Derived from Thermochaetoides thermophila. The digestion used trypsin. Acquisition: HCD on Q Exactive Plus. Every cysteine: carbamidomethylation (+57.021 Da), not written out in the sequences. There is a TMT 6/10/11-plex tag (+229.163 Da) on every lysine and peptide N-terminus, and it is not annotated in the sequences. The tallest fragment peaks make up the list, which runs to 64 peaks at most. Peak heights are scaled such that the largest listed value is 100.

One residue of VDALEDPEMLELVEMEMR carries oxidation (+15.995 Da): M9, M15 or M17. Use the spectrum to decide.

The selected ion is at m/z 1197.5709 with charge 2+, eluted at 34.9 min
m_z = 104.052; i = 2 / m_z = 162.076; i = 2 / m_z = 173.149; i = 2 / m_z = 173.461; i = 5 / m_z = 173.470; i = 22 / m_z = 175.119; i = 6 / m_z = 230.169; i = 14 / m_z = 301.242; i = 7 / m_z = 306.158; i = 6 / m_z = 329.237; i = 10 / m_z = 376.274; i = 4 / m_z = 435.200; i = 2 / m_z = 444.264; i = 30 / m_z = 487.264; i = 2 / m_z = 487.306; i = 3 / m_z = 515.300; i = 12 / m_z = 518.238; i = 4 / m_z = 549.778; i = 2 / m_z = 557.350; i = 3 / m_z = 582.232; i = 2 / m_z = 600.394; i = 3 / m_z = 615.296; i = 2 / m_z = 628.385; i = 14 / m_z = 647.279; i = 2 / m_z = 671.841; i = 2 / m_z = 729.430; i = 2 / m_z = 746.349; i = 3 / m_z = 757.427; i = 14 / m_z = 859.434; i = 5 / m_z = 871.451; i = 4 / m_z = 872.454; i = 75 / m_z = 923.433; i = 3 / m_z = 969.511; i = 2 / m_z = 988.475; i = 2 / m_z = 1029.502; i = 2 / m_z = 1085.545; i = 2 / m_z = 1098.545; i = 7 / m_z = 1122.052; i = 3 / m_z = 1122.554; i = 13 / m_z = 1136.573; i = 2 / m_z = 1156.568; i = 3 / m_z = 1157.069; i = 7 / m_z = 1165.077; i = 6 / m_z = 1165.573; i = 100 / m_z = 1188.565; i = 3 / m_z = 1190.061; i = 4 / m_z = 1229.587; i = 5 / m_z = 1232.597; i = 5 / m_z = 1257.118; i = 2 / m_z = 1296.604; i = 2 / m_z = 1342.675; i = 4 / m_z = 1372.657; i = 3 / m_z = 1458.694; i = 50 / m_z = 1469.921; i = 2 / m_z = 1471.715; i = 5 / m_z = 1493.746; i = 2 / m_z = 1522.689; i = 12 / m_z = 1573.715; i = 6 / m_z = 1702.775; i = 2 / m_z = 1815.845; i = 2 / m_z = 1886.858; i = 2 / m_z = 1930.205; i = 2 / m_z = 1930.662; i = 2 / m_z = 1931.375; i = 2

It is on M15, making the peptide VDALEDPEMLELVEM[+15.9949]EMR. When tested against y2 at 306.158 and y3 at 435.200, the placement at M15 holds and the placement at M17 does not. On the basis of b9 at 1229.587, b10 at 1342.675 and b11 at 1471.715, the site that fits is M15, not M9.

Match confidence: very high
Peak annotations: imm(M) (104.052), y1 (175.119), intact tag (230.169), a1 (301.242), y2 (306.158), b1 (329.237), y3 (435.200), b2 (444.264), a3 (487.306), b3 (515.300), y4-CH4SO (518.238), y4 (582.232), a4 (600.394), b4 (628.385), y5-CH4SO (647.279), a5 (729.430), y6-CH4SO (746.349), b5 (757.427), y7-CH4SO (859.434), b6 (872.454), y7 (923.433), b7 (969.511), y8-CH4SO (988.475), b8 (1098.545), precursor-CH4SO 2+ (1165.573), precursor-H2O 2+ (1188.565), b9 (1229.587), y10-CH4SO (1232.597), y10 (1296.604), b10 (1342.675), y12-CH4SO (1458.694), b11 (1471.715), y12 (1522.689), y13-CH4SO (1573.715), y15-CH4SO (1815.845)